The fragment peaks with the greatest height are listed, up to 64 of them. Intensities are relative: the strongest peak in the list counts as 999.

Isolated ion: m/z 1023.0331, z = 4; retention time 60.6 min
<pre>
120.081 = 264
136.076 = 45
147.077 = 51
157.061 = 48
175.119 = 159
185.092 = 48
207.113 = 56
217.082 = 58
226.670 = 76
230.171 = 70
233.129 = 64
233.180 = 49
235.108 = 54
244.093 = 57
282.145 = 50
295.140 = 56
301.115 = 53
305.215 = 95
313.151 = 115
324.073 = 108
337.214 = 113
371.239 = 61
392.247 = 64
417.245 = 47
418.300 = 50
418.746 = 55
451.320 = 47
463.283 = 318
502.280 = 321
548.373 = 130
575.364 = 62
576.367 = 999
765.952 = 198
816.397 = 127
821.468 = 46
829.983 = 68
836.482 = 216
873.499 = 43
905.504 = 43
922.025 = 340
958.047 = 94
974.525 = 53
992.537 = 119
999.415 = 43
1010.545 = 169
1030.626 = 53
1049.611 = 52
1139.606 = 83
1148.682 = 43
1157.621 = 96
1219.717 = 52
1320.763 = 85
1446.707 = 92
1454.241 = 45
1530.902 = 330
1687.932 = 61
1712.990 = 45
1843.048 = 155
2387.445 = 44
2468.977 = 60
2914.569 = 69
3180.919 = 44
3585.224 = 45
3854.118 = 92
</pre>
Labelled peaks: imm F = 120.081, imm Y = 136.076, y1 = 175.119, internal-PS = 185.092, internal-SF-CO = 207.113, internal-ES = 217.082, internal-SF = 235.108, internal-DQ = 244.093, internal-PSQ-H2O = 295.140, internal-DQG = 301.115, whole tag = 305.215, internal-PSQ = 313.151, y3 = 371.239, b1 = 392.247, b2 = 463.283, y4 = 502.280, a3 = 548.373, b3 = 576.367, y11^2+ = 765.952, y12-NH3^2+ = 821.468, y12^2+ = 829.983, b5 = 836.482, y13^2+ = 873.499, b6-H2O = 905.504, y14^2+ = 922.025, b7-H2O = 992.537, b7 = 1010.545, y6 = 1049.611, b8-H2O = 1139.606, y7 = 1148.682, b8 = 1157.621, y8 = 1219.717, y9 = 1320.763, b11 = 1446.707, y11 = 1530.902, y14 = 1843.048
Interpretation: [+304.2071]-SALPYSSFSSDQGLGESSAAPSQPITAVK[+304.2071]DMPVR (confidence 99%)
Modifications: a TMTpro tag on the N-terminus and a TMTpro tag on K29
Chemical formula: C166[13C]14H288N42[15N]4O59S
Mass error: +0.3 ppm
Cleavages seen: 18 of 33
Source protein: YLP motif-containing protein 1 (YLPM1, P49750)
Residues whose order the peaks leave open: P4-Y5, S9-D11, Q12-A20, P24-I25, K29-D30, P32-V33

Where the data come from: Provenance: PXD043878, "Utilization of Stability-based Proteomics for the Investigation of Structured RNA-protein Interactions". The sample was taken from Homo sapiens. LNCaP nuclear lysates treated with RNA ligands; SPROX, TPP or triple helix pulldown; iFASP digestion, TMT 16-plex labelling, offline C18 cleanup; LC-MS/MS on Orbitrap Exploris 480. The sample: strain: LNCaP; material: nuclear lysate. The digestion used trypsin. Instrument used: Orbitrap Exploris 480. Fragmentation used: HCD.